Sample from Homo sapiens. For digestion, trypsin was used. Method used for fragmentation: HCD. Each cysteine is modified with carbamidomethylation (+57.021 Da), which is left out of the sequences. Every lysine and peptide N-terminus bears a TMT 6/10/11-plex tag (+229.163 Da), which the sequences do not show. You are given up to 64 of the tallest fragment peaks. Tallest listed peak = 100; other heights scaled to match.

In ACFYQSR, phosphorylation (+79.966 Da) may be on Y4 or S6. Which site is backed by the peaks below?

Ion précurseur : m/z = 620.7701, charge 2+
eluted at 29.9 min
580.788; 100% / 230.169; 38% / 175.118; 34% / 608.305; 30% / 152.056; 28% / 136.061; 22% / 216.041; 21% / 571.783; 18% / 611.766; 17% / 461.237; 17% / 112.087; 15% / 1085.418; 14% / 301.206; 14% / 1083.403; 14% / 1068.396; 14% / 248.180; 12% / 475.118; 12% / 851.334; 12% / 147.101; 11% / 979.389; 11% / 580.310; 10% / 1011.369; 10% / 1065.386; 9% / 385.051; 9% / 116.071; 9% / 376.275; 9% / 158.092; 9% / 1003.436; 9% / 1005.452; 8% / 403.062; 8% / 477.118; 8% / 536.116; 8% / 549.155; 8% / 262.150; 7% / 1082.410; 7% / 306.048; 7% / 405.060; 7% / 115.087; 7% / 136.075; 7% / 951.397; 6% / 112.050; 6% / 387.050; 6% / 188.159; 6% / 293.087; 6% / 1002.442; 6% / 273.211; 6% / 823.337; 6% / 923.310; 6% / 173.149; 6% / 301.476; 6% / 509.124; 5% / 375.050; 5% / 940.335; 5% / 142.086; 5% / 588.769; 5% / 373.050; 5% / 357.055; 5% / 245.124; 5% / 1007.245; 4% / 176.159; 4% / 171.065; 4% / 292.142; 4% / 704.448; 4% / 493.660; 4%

y2 at 262.150, b4 at 851.334 and b5 at 979.389: consistent with Y4, not with S6. With the modification at Y4, the peptide reads ACFY[+79.9663]QSR.

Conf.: 0.99
Peak assignments: 112.087 (immonium R-NH3), 136.075 (immonium Y), 158.092 (y1-NH3), 175.118 (y1), 216.041 (immonium Y(ph)), 230.169 (intact tag), 245.124 (y2-NH3), 262.150 (y2), 273.211 (a1), 301.206 (b1), 461.237 (b2), 571.783 (parent-H3PO4(2+)), 580.310 (a3), 608.305 (b3), 611.766 (parent-H2O(2+)), 823.337 (a4), 851.334 (b4), 923.310 (y6-NH3), 940.335 (y6), 951.397 (a5), 979.389 (b5)